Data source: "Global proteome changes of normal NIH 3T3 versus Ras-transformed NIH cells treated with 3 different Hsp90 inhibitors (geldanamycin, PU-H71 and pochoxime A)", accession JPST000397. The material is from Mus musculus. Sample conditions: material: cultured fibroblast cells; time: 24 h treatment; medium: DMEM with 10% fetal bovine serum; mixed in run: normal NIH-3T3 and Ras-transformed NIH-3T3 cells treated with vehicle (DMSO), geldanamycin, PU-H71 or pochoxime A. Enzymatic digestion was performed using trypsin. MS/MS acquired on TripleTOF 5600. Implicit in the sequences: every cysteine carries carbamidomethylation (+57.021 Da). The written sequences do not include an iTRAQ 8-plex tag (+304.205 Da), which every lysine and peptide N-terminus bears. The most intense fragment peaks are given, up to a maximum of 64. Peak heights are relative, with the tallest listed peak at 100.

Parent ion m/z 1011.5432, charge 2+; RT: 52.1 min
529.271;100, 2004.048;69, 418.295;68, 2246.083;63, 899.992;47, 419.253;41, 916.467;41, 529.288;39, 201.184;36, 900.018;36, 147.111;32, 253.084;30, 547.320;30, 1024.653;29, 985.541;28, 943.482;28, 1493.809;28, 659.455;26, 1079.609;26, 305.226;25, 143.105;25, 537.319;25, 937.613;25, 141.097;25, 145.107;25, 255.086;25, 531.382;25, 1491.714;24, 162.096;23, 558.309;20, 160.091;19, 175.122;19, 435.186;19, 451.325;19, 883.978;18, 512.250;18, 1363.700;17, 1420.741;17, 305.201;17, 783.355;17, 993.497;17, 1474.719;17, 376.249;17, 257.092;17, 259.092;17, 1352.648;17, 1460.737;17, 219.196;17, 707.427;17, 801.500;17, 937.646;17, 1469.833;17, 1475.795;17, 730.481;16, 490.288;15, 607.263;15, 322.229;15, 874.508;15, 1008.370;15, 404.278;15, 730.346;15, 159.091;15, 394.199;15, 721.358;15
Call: LIQAAYDVLSDPQER (99%)
PTMs: only the fixed ones; Elemental formula: C82[13C]7H144N23[15N]O29; Monoisotopic mass: 2021.0736 Da; Precursor error: -0.9 ppm; Matched intensity: 24%; Organism: Mus musculus; Observed mass: 2021.072 Da; Residues the ladder does not order: Q3-A4, Y6-D7, V8-D11, P12-E14
Assignments:
175.122	y1
418.295	b1
512.250	y4-NH3
529.271	y4
531.382	b2
730.481	b4
801.500	b5
943.482	y8
1079.609	b7
1475.795	b11-H2O
1491.714	y13
1493.809	b11